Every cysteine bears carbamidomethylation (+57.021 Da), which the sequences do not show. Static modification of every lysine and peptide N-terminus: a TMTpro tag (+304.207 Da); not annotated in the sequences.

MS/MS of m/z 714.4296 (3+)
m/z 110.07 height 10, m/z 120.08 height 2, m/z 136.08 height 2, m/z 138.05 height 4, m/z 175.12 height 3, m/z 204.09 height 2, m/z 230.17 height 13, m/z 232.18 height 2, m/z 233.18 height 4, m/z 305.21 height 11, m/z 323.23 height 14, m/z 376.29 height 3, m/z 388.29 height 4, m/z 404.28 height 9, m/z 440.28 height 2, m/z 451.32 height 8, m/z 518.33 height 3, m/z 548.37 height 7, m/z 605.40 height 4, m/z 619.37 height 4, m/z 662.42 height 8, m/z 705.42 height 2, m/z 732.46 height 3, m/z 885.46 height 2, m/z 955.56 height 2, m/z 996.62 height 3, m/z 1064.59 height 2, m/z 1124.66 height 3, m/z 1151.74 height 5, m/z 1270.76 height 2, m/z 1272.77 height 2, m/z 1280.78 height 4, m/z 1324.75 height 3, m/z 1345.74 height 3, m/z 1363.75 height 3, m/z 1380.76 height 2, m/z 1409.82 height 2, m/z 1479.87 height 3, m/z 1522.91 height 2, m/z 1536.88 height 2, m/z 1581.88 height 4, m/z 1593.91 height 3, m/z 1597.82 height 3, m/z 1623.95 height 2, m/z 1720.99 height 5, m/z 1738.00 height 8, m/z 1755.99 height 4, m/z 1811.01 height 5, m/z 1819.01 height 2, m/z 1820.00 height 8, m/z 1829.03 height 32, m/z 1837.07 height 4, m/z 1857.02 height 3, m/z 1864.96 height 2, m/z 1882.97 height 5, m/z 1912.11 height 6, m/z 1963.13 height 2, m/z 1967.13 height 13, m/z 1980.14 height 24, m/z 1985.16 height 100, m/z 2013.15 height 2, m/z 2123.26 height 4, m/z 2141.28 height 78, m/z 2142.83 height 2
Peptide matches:
* VNTLEEGKGGPK | secure, 99%
Modified residues: only the fixed ones
Share of listed intensity explained: 35%
Backbone bonds with an ion: 10 of 11
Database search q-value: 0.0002
Protein: Neuronal pentraxin-1 (Nptx1, P47971)
Species: Rattus norvegicus
Observed mass: 2140.267 Da
Order not fixed by the main ion series: G7-K8
Fragment annotation:
m/z 110.07 height 10 assignment unassigned, m/z 120.08 height 2 assignment unassigned, m/z 136.08 height 2 assignment unassigned, m/z 138.05 height 4 assignment unassigned, m/z 175.12 height 3 assignment unassigned, m/z 204.09 height 2 assignment unassigned, m/z 230.17 height 13 assignment unassigned, m/z 232.18 height 2 assignment unassigned, m/z 233.18 height 4 assignment unassigned, m/z 305.21 height 11 assignment whole tag, m/z 323.23 height 14 assignment unassigned, m/z 376.29 height 3 assignment a(1), m/z 388.29 height 4 assignment unassigned, m/z 404.28 height 9 assignment b(1), m/z 440.28 height 2 assignment unassigned, m/z 451.32 height 8 assignment y(1), m/z 518.33 height 3 assignment b(2), m/z 548.37 height 7 assignment y(2), m/z 605.40 height 4 assignment y(3), m/z 619.37 height 4 assignment b(3), m/z 662.42 height 8 assignment y(4), m/z 705.42 height 2 assignment y(8)^2, m/z 732.46 height 3 assignment b(4), m/z 885.46 height 2 assignment unassigned, m/z 955.56 height 2 assignment unassigned, m/z 996.62 height 3 assignment unassigned, m/z 1064.59 height 2 assignment unassigned, m/z 1124.66 height 3 assignment unassigned, m/z 1151.74 height 5 assignment y(6), m/z 1270.76 height 2 assignment unassigned, m/z 1272.77 height 2 assignment unassigned, m/z 1280.78 height 4 assignment y(7), m/z 1324.75 height 3 assignment unassigned, m/z 1345.74 height 3 assignment unassigned, m/z 1363.75 height 3 assignment unassigned, m/z 1380.76 height 2 assignment unassigned, m/z 1409.82 height 2 assignment y(8), m/z 1479.87 height 3 assignment b(8), m/z 1522.91 height 2 assignment y(9), m/z 1536.88 height 2 assignment b(9), m/z 1581.88 height 4 assignment unassigned, m/z 1593.91 height 3 assignment b(10), m/z 1597.82 height 3 assignment unassigned, m/z 1623.95 height 2 assignment y(10), m/z 1720.99 height 5 assignment unassigned, m/z 1738.00 height 8 assignment y(11), m/z 1755.99 height 4 assignment unassigned, m/z 1811.01 height 5 assignment unassigned, m/z 1819.01 height 2 assignment unassigned, m/z 1820.00 height 8 assignment unassigned, m/z 1829.03 height 32 assignment unassigned, m/z 1837.07 height 4 assignment unassigned, m/z 1857.02 height 3 assignment unassigned, m/z 1864.96 height 2 assignment unassigned, m/z 1882.97 height 5 assignment unassigned, m/z 1912.11 height 6 assignment unassigned, m/z 1963.13 height 2 assignment unassigned, m/z 1967.13 height 13 assignment unassigned, m/z 1980.14 height 24 assignment unassigned, m/z 1985.16 height 100 assignment unassigned, m/z 2013.15 height 2 assignment unassigned, m/z 2123.26 height 4 assignment unassigned, m/z 2141.28 height 78 assignment prec, m/z 2142.83 height 2 assignment unassigned

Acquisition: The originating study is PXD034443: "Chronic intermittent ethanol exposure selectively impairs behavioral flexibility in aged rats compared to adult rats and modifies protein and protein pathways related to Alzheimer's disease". Species: Rattus norvegicus. Experimental condition: material: hippocampus; time: young adult (8 weeks old at start); tmt mix: ethanol gavage and water gavage rats; fraction: 6. The proteins underwent trypsin digestion. The instrument was Q Exactive HF.